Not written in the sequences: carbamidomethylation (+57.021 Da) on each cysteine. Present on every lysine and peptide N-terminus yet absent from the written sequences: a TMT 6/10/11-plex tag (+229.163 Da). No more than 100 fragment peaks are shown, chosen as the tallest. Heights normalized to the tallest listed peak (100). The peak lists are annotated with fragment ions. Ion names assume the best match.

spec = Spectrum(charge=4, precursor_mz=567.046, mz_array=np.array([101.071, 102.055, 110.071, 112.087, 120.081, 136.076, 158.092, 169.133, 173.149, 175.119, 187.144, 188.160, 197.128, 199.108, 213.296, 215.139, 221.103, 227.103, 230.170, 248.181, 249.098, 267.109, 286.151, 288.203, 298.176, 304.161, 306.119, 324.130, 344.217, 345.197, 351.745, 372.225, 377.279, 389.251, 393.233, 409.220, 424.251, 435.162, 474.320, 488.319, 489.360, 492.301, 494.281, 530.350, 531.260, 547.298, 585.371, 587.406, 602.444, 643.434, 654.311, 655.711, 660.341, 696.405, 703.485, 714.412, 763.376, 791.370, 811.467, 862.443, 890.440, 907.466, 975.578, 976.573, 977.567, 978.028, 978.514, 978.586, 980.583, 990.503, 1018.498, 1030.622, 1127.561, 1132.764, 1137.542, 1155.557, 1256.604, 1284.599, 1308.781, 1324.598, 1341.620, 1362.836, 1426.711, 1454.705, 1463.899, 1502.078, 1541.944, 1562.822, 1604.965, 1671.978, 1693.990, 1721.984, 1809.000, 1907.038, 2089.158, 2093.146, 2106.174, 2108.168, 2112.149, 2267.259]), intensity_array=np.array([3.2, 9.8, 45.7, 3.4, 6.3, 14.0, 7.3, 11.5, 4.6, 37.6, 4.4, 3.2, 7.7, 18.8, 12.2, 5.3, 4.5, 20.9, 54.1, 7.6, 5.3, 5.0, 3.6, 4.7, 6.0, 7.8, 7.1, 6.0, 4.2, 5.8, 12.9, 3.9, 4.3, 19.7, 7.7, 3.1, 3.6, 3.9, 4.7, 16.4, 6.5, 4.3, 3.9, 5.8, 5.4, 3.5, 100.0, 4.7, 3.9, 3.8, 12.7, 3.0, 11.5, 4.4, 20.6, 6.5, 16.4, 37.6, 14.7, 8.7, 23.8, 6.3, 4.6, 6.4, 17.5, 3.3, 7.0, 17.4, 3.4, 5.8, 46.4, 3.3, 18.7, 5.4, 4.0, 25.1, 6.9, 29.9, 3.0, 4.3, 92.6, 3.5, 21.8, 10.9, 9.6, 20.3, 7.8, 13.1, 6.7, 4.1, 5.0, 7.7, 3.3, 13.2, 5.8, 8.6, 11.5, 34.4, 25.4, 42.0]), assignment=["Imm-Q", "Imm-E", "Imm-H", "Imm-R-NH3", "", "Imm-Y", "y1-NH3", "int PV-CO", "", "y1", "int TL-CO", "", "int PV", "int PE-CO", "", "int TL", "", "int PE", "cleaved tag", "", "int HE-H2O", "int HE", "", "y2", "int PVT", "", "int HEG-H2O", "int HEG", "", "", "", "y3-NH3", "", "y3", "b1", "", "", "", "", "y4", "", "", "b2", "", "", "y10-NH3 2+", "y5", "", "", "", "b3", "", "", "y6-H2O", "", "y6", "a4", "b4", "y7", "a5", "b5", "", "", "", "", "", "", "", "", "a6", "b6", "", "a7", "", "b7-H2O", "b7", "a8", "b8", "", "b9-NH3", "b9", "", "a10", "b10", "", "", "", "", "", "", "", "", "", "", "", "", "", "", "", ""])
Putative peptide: YTCHVQHEGLPEPVTLR (confident)
Elemental formula: C97[13C]4H158N27[15N]O29S; Share of listed intensity explained: 64%; Backbone bonds with an ion: 16 of 16; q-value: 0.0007; Protein: HLA class I histocompatibility antigen, alpha chain E (HLA-E, P13747); Position in protein: 278-294; Order not fixed by the main ion series: none

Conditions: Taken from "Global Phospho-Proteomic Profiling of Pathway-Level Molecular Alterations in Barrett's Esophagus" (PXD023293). The analysed material came from Homo sapiens. Proteins were subjected to digestion with trypsin. Data were collected on Q Exactive HF-X. Charge deconvolution was applied to those fragments whose charge was readable.